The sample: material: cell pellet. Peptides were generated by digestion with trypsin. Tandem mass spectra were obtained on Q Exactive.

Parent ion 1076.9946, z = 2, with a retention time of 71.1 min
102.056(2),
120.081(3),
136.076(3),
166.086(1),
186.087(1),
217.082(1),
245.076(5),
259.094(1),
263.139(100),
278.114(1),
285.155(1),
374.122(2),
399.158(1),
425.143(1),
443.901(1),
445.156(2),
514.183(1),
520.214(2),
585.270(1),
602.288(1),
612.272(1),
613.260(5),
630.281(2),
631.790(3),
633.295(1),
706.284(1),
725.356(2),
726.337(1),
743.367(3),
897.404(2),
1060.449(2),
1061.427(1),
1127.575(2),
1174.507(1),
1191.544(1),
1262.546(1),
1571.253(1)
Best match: ASGNSGGVLGNYNAADEEAIPF (weak)
Precursor neutral mass: 2151.975 Da
Peak labels:
y2 263.139
internal DE 245.076
b8-17 613.260
b9 743.367
imm Y 136.076
imm F 120.081
imm E 102.056
b8 630.281
b11-17 897.404
internal ADEE 445.156
b9-18 725.356
internal DEE 374.122
internal NY 278.114
y1 166.086
b8-18 612.272
internal DE-28 217.082
b9-17 726.337
internal NA 186.087
b13 1191.544
b5-18 399.158
b13-17 1174.507
a8 602.288
internal EE 259.094
internal LGN 285.155
b7-17 514.183